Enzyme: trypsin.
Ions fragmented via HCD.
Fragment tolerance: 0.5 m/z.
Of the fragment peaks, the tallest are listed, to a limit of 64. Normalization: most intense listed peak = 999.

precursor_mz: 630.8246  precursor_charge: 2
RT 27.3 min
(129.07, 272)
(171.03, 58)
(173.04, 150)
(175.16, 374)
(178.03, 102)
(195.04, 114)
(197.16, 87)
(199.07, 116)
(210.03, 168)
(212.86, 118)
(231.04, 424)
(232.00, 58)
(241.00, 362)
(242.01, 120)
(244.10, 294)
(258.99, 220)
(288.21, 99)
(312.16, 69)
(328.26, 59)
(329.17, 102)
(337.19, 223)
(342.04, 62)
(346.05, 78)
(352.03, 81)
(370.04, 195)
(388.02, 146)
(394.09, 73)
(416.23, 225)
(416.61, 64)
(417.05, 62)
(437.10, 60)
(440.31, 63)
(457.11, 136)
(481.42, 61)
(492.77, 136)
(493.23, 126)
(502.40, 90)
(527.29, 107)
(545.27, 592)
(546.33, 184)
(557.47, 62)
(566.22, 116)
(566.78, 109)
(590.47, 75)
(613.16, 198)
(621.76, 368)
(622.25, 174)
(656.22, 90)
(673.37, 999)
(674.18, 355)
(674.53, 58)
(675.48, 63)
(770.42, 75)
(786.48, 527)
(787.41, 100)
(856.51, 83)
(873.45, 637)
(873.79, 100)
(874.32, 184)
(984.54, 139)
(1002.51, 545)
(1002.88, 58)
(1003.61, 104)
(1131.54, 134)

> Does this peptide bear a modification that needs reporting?
No, there is none to report.

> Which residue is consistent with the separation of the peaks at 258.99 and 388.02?
The step is 129.03; glutamate (E) has residue mass 129.04 and matches it.

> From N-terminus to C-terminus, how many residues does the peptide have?
It contains 10 residues.

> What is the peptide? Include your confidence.
EEESLKEQLR (prob. 99%)

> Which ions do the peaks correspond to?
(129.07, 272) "?"
(171.03, 58) "?"
(173.04, 150) "?"
(175.16, 374) "y1"
(178.03, 102) "?"
(195.04, 114) "?"
(197.16, 87) "?"
(199.07, 116) "?"
(210.03, 168) "?"
(212.86, 118) "?"
(231.04, 424) "a2"
(232.00, 58) "?"
(241.00, 362) "b2-H2O"
(242.01, 120) "?"
(244.10, 294) "?"
(258.99, 220) "b2"
(288.21, 99) "y2"
(312.16, 69) "?"
(328.26, 59) "y5-H2O 2+"
(329.17, 102) "?"
(337.19, 223) "y5 2+"
(342.04, 62) "?"
(346.05, 78) "?"
(352.03, 81) "?"
(370.04, 195) "b3-H2O"
(388.02, 146) "b3"
(394.09, 73) "?"
(416.23, 225) "y3"
(416.61, 64) "?"
(417.05, 62) "?"
(437.10, 60) "y7 2+"
(440.31, 63) "?"
(457.11, 136) "b4-H2O"
(481.42, 61) "?"
(492.77, 136) "y8-H2O 2+"
(493.23, 126) "?"
(502.40, 90) "?"
(527.29, 107) "y4-H2O"
(545.27, 592) "y4"
(546.33, 184) "y4 iso1"
(557.47, 62) "y9-H2O 2+"
(566.22, 116) "y9 2+"
(566.78, 109) "?"
(590.47, 75) "?"
(613.16, 198) "?"
(621.76, 368) "precursor-H2O 2+"
(622.25, 174) "?"
(656.22, 90) "?"
(673.37, 999) "y5"
(674.18, 355) "y5 iso1"
(674.53, 58) "?"
(675.48, 63) "?"
(770.42, 75) "?"
(786.48, 527) "y6"
(787.41, 100) "y6 iso1"
(856.51, 83) "?"
(873.45, 637) "y7"
(873.79, 100) "?"
(874.32, 184) "?"
(984.54, 139) "y8-H2O"
(1002.51, 545) "y8"
(1002.88, 58) "?"
(1003.61, 104) "?"
(1131.54, 134) "y9"

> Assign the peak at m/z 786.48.
m/z 786.48, ion y6, the last 6 residues (LKEQLR), charge 1+.

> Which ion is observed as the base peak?
The peak at m/z 673.37 is assigned to y5, which represents the last 5 residues (KEQLR), charge 1+.

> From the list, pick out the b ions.
b2 and b3.